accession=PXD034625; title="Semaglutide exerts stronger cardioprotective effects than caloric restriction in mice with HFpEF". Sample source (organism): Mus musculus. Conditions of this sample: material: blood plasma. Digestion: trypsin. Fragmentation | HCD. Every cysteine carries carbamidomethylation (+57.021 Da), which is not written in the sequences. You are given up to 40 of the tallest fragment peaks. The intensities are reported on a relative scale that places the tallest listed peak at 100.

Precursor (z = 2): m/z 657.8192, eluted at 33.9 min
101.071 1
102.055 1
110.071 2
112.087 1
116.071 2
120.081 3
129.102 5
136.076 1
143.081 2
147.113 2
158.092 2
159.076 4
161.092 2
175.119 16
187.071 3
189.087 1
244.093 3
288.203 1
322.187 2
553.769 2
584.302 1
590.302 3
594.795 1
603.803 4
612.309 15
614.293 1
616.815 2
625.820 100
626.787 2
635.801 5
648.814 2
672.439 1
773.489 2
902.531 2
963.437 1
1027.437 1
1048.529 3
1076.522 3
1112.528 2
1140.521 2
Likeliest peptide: M[Oxidation]NEETASLLLR + a sodium ion in place of a proton (+21.982 Da) (site open)
Confidence: tentative
Neutral mass: 1313.624 Da
Interpreted peaks: 102.055 = imm. E, 112.087 = imm. R-NH3, 158.092 = y1-NH3, 175.119 = y1, 288.203 = y2, 584.302 = y10++, 625.820 = precursor-CH4SO++, 648.814 = precursor-H2O++, 672.439 = y6, 773.489 = y7, 902.531 = y8, 963.437 = b9-CH4SO, 1027.437 = b9, 1076.522 = b10-CH4SO, 1112.528 = a10, 1140.521 = b10